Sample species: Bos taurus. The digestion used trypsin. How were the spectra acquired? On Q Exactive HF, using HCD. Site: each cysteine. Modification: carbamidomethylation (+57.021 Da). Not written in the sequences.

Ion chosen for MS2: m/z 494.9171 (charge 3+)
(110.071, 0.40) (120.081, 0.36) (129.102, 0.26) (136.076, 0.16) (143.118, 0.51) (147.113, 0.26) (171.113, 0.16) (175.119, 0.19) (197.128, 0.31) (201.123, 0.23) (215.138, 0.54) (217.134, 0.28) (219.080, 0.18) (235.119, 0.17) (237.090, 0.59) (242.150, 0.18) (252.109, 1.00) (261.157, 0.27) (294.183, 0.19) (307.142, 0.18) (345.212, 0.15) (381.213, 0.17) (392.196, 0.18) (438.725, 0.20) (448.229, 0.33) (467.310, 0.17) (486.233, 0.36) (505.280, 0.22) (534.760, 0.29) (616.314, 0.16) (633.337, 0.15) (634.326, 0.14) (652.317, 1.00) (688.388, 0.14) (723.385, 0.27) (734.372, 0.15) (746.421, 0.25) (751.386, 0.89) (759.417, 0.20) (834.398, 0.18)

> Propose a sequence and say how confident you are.
GLPFPHEAVEVCK, fairly confident

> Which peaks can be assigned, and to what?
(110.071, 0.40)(imm H) (120.081, 0.36)(imm F) (129.102, 0.26)(y1-H2O) (136.076, 0.16)(?) (143.118, 0.51)(a2) (147.113, 0.26)(y1) (171.113, 0.16)(b2) (175.119, 0.19)(?) (197.128, 0.31)(?) (201.123, 0.23)(?) (215.138, 0.54)(?) (217.134, 0.28)(?) (219.080, 0.18)(?) (235.119, 0.17)(?) (237.090, 0.59)(?) (242.150, 0.18)(?) (252.109, 1.00)(?) (261.157, 0.27)(?) (294.183, 0.19)(?) (307.142, 0.18)(y2) (345.212, 0.15)(?) (381.213, 0.17)(?) (392.196, 0.18)(?) (438.725, 0.20)(?) (448.229, 0.33)(?) (467.310, 0.17)(?) (486.233, 0.36)(y8(2+)) (505.280, 0.22)(?) (534.760, 0.29)(y9(2+)) (616.314, 0.16)(y5-H2O) (633.337, 0.15)(?) (634.326, 0.14)(y5) (652.317, 1.00)(?) (688.388, 0.14)(?) (723.385, 0.27)(?) (734.372, 0.15)(?) (746.421, 0.25)(?) (751.386, 0.89)(?) (759.417, 0.20)(?) (834.398, 0.18)(y7)

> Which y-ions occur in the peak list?
y1, y2, y5, y7, y8 and y9.

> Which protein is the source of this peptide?
A-kinase anchoring protein 1 (AKAP1, E1BMU6), residues 143 to 155.

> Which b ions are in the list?
b2.